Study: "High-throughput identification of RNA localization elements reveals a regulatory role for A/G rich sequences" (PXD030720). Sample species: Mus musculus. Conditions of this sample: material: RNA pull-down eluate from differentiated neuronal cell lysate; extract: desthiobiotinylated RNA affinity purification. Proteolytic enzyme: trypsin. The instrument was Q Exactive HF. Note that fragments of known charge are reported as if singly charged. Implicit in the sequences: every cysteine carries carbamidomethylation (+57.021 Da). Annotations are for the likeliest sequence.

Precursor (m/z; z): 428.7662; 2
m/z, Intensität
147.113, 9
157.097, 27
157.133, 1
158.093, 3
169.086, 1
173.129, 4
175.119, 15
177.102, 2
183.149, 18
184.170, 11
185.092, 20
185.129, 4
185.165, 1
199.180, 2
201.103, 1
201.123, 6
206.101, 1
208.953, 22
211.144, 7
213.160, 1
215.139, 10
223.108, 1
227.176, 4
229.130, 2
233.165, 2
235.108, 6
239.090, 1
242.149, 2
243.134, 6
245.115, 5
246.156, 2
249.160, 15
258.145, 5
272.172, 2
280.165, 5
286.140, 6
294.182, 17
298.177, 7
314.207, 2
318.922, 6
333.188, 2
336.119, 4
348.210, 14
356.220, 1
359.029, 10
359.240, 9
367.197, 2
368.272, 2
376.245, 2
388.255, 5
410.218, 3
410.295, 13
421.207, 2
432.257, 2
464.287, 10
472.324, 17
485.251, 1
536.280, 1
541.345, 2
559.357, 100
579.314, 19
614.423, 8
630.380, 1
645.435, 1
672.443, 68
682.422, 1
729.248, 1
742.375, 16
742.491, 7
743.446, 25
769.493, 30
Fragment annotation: y5 at 559.36, y6 at 672.44, y7 at 769.49, a2 at 157.10, b2 at 185.09, int(PL-CO) at 183.15, y4 at 472.32, y1 at 175.12, y3 at 359.24, b3 at 298.18, int(PL) at 211.14, int(LS) at 201.12, b3-H2O at 280.17, int(IA) at 185.13, int(LS-CO) at 173.13, int(LI) at 227.18, y1-NH3 at 158.09, int(LI-CO) at 199.18, y2 at 246.16, int(LSL) at 314.21, y7-H2O^2 at 376.25, y5-H2O at 541.35, b4-H2O at 367.20, y2-NH3 at 229.13, int(IA-CO) at 157.13
Best match: SPLSLIAR
Probability: 0.99
PTMs: none | Elemental formula: C38H69N11O11 | Precursor error: +0.1 ppm | Intensity explained: 56% | Source protein: ELAV-like protein 3 (Elavl3, Q60900) | Taxon: Mus musculus | Observed mass: 855.518 Da | Residues whose order the peaks leave open: none